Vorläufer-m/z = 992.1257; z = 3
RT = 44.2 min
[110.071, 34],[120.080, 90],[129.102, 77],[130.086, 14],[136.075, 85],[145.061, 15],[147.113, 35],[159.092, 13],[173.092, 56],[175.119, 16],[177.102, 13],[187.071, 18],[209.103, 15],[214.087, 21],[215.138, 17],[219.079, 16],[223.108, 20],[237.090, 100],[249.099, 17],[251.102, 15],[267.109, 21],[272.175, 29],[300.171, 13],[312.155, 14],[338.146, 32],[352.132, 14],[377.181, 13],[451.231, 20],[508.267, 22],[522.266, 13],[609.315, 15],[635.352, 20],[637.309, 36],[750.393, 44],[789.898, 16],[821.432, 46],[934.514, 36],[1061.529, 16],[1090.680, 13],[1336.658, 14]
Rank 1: WIAHEIAISEGEKNYIGGGEESYGFM(+15.99)A, 90%
Chemical formula: C133H192N32O44S | Calculated mass: 2973.3491 Da | Share of listed intensity explained: 75% | Bond coverage: 9 of 26 | Cleavage: one end was not made by the enzyme | Stretches of unproven order: W1-I2, A3-H4, S9-E12, K13-N14, Y15-F25, M26-A27
Fragment matches: {"110.071": "imm(H)", "120.080": "imm(F)", "136.075": "imm(Y)", "159.092": "imm(W)", "173.092": "y2-CH4SO", "187.071": "EG internal", "209.103": "AH internal", "219.079": "y2-H2O", "223.108": "SY-CO internal", "237.090": "y2", "249.099": "HE-H2O internal", "251.102": "SY internal", "267.109": "HE internal", "272.175": "a2", "300.171": "b2", "338.146": "AHE internal", "352.132": "GFM(+15.99) internal", "377.181": "y4-CH4SO", "451.231": "IAHE internal", "508.267": "b4", "609.315": "a5", "637.309": "b5", "750.393": "b6", "789.898": "b14 2+", "821.432": "b7", "934.514": "b8", "1336.658": "b12"}

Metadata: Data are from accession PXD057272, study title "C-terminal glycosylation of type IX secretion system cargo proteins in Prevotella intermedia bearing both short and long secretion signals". The sample analysed here came from Prevotella intermedia ATCC 25611 = DSM 20706. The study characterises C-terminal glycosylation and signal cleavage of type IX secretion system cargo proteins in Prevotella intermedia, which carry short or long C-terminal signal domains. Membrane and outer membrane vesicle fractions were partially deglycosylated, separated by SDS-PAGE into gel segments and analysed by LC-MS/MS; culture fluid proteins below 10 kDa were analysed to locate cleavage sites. Sample conditions: strain: ATCC 25611; medium: brain-heart infusion and tryptic soy broth with hemin, vitamin K and cysteine; time: 24 h growth. Peptides were generated by digestion with trypsin. The spectra were recorded on Orbitrap Fusion Lumos.